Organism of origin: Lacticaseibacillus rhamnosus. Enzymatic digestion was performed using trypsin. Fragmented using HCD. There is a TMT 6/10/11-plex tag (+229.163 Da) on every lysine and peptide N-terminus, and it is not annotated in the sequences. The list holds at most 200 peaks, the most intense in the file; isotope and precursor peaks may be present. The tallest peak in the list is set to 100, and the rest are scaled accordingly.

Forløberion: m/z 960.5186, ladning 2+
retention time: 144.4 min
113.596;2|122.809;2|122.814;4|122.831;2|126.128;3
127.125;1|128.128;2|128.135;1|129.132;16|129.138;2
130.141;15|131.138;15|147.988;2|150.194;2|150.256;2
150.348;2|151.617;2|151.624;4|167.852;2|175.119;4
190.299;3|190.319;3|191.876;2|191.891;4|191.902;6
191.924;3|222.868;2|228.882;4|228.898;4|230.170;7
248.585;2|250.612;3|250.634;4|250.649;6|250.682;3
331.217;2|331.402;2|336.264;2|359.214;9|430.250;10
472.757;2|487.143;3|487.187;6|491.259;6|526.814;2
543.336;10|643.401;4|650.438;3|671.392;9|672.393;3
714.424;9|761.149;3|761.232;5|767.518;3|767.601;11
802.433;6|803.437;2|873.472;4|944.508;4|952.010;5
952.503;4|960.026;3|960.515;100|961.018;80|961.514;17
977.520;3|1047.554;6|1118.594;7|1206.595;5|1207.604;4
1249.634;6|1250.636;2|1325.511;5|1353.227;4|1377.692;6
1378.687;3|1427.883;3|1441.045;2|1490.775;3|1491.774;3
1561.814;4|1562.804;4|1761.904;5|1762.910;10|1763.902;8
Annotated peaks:
m/z 175.12: y1 +R
m/z 714.42: y7
m/z 1047.55: y10 +AFD
m/z 1118.59: y11 +A
m/z 1249.63: y12 +M
m/z 1377.69: y13 +Q
m/z 1490.78: y14 +L
m/z 1561.81: y15 +A
m/z 359.21: b1 +E
m/z 430.25: b2 +A
m/z 543.34: b3 +L
m/z 671.39: b4 +Q
m/z 802.43: b5 +M
m/z 873.47: b6 +A
m/z 944.51: b7 +A
m/z 1206.60: b9 +FD
m/z 331.22: a1
m/z 643.40: a4
m/z 960.52: prec^2
m/z 230.17: cleaved tag
m/z 126.13: reporter ion
m/z 127.13: reporter ion
m/z 128.13: reporter ion
m/z 128.14: reporter ion
m/z 129.13: reporter ion
m/z 129.14: reporter ion
m/z 130.14: reporter ion
m/z 131.14: reporter ion
m/z 672.39: b4 isotope
m/z 803.44: b5 isotope
m/z 961.02: prec^2 isotope
m/z 961.51: prec^2 2nd isotope
m/z 1207.60: b9 isotope
m/z 1250.64: y12 isotope
m/z 1378.69: y13 isotope
m/z 1491.77: y14 isotope
m/z 1562.80: y15 isotope
First choice: EALQMAAFDVVAQAAR (very high)
PTMs: only the fixed ones | Formula: C81[13C]4H139N22[15N]O25S | Monoisotopic mass: 1919.0138 Da | Backbone bonds with an ion: 9 of 15 | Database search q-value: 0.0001 | Protein: Adenosine deaminase (add, A0AAP8J0Z3) | Protein positions: 76-91 | Precursor neutral mass: 1919.023 Da